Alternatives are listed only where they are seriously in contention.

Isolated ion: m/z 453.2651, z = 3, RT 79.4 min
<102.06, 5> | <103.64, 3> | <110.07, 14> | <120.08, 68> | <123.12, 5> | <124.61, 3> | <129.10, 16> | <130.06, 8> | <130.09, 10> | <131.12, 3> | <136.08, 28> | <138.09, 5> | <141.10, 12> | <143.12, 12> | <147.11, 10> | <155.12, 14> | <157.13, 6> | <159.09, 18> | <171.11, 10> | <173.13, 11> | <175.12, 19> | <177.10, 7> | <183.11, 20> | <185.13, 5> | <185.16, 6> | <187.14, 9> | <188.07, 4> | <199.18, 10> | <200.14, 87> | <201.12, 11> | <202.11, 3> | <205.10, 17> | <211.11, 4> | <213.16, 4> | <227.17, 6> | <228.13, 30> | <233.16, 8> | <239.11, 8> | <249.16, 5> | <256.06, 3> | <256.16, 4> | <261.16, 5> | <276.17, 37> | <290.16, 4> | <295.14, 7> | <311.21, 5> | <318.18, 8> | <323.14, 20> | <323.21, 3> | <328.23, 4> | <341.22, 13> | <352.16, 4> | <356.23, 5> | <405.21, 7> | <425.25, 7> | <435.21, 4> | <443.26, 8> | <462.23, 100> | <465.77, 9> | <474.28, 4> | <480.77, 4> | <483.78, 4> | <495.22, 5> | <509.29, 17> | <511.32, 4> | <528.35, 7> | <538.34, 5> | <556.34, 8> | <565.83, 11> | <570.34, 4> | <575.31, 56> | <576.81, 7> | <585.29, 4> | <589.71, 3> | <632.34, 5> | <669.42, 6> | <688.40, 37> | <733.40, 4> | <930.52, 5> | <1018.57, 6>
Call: NLLSK[GG]LLGETR
Reliability: 99%
Next best: none close
PTMs: a diglycine remnant of ubiquitin on K5
Theoretical neutral mass: 1356.7725 Da
Precursor error: +0.7 ppm
Intensity explained: 53%
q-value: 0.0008
Observed mass: 1356.773 Da
Residues the ladder does not order: N1-L2
Peak identities:
y1	175.12
y2	276.17
y3	405.21
y4	462.23
y5	575.31
y6	688.40
y7(2+)	465.77
y8(2+)	509.29
y9(2+)	565.83
b2	228.13
b3	341.22
b2-NH3	211.11
b3-H2O	323.21
a2	200.14
LG-CO internal	143.12
LG internal	171.11
LS-CO internal	173.13
LS-H2O internal	183.11
LL-CO internal	199.18
LS internal	201.12
LL internal	227.17
K[GG]L internal	356.23
LLSK[GG] internal	556.34
Imm-E	102.06

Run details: Material from Arabidopsis thaliana was analysed. Sample conditions: material: seedling; treatment: dexamethasone (DEX); dose: 10 uM; time: 6 h; medium: Murashige and Skoog medium; extract: ubiquitin remnant (K-ε-GG) peptide immunoprecipitation. For digestion, trypsin was used. Spectra were acquired by HCD fragmentation; the instrument was Q Exactive Plus.